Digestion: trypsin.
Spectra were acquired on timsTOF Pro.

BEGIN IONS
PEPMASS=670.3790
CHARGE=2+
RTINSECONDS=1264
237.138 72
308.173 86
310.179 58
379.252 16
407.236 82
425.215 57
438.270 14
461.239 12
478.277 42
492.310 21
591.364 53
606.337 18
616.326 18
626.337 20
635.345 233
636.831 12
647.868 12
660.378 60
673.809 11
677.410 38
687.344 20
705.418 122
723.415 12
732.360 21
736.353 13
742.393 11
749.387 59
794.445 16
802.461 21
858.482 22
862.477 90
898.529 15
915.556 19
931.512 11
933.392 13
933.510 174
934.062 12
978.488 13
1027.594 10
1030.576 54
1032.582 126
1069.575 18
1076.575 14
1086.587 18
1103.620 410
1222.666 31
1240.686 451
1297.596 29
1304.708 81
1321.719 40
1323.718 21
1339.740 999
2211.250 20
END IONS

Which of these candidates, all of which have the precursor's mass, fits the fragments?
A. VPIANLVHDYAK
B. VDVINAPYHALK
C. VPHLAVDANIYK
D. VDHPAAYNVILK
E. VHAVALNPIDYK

Chosen: E (VHAVALNPIDYK). b and y ions matched: 2 for A, 1 for B, 3 for C, 1 for D and 17 for E.

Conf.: confident, 99%
Assigned peaks:
- y2, 310.179
- y5, 635.345
- y6, 749.387
- y7, 862.477
- y8, 933.510
- y9, 1032.582
- y10, 1103.620
- y11, 1240.686
- b2, 237.138
- b3, 308.173
- b4, 407.236
- b5, 478.277
- b6, 591.364
- b7, 705.418
- b8, 802.461
- b9, 915.556
- b10, 1030.576
- y6-NH3, 732.360
- y10-NH3, 1086.587
- y11-H2O, 1222.666
- b9-NH3, 898.529
- a7, 677.410
- prec, 1339.740